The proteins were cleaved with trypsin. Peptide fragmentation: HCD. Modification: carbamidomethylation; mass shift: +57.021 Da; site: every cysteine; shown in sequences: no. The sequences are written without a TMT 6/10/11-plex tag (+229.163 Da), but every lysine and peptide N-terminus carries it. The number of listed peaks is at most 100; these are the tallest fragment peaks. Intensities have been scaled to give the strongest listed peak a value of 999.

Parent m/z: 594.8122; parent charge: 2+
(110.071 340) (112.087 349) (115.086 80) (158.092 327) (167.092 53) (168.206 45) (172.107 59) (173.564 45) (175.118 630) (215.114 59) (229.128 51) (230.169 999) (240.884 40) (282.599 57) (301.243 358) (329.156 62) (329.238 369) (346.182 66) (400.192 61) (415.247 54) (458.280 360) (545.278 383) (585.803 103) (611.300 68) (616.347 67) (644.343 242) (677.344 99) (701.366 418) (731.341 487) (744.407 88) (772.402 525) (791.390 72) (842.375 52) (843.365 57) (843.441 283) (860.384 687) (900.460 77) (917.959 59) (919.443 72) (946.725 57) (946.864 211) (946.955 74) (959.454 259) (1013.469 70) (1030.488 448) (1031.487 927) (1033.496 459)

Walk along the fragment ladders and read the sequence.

The neutral mass calculated from the precursor m/z 594.8122 and charge 2+ is 1187.610 Da.

For the y series, read from the C-terminus and start from water plus a proton (19.018):
y1 175.118: +156.100 = R
y ion 346.182: +171.064 = a gap that could be G + N
y ion 545.278: +199.096 = a gap that could be A + Q
y ion 731.341: +186.063 = a gap that could be W, or A + D, or E + G
y ion 860.384: +129.043 = E
Remaining mass between the last y ion and MH+: 328.23 = V with the terminal +229.16

The b ladder begins at 1.007 (a proton) and is read from the N-terminus:
b1 329.238: +328.231 = V with the terminal +229.16
b2 458.280: +129.042 = E
b ion 644.343: +186.063 = a gap that could be W, or A + D, or E + G
b ion 701.366: +57.023 = G
b ion 772.402: +71.036 = A
b ion 843.441: +71.039 = A
b ion 900.460: +57.019 = G
Subtract the last b ion from the whole peptide (MH+, less water): 270.15 = a gap that could be N + R

Across the two ladders, b 900.460 to the complement of y 175.118: 114.05 = a gap consistent with N, or G + G

Together the steps give VE[186.063]GAAG[114.05]R, with each open stretch written as its mass.

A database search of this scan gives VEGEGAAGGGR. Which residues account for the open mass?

186.063: GE, 186.064 by calculation
114.05: GG, 114.043 by calculation
The peptide's calculated mass is 1187.610 Da.

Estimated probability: 99%
Fragment annotation: {"imm(R-NH3)": 112.09, "y1-NH3": 158.09, "y1": 175.12, "y2-NH3": 215.11, "intact tag": 230.17, "a1": 301.24, "y4-NH3": 329.16, "b1": 329.24, "y4": 346.18, "y5-NH3": 400.19, "b2": 458.28, "y7": 545.28, "p-H2O^2+": 585.80, "a4": 616.35, "b4": 644.34, "b5": 701.37, "y9": 731.34, "a6": 744.41, "b6": 772.40, "y10-H2O": 842.38, "y10-NH3": 843.37, "b7": 843.44, "y10": 860.38, "b8": 900.46}